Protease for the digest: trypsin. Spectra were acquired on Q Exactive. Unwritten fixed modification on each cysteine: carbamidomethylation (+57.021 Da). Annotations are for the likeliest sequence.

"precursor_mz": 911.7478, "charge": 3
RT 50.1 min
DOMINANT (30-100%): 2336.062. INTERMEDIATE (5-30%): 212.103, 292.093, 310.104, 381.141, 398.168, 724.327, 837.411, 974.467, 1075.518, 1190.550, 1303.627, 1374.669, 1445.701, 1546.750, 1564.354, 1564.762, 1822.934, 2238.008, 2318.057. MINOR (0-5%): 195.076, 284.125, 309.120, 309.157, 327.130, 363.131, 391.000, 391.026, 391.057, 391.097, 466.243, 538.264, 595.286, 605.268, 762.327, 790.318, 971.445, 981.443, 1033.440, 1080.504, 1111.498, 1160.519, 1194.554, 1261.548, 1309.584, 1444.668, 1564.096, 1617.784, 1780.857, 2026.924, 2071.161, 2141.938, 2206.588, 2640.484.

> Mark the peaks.
195.076 b2-NH3, 212.103 b2, 284.125 int. PDA, 309.120 b3-H2O, 309.157 int. PPN, 310.104 b3-NH3, 327.130 b3, 381.141 b4-NH3, 398.168 b4, 466.243 y3, 538.264 y8++, 595.286 y4, 724.327 y5, 837.411 y6, 974.467 y7, 1075.518 y8, 1111.498 y19-NH3++, 1190.550 y9, 1303.627 y10, 1374.669 y11, 1445.701 y12, 1546.750 y13, 1617.784 y14, 1780.857 y15, 2141.938 y18, 2318.057 y20-H2O, 2336.062 y20

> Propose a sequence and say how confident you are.
NPDAPPNSCYATAALDTHIEEQYR [confident, 99%]

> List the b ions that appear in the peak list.
b2, b3 and b4.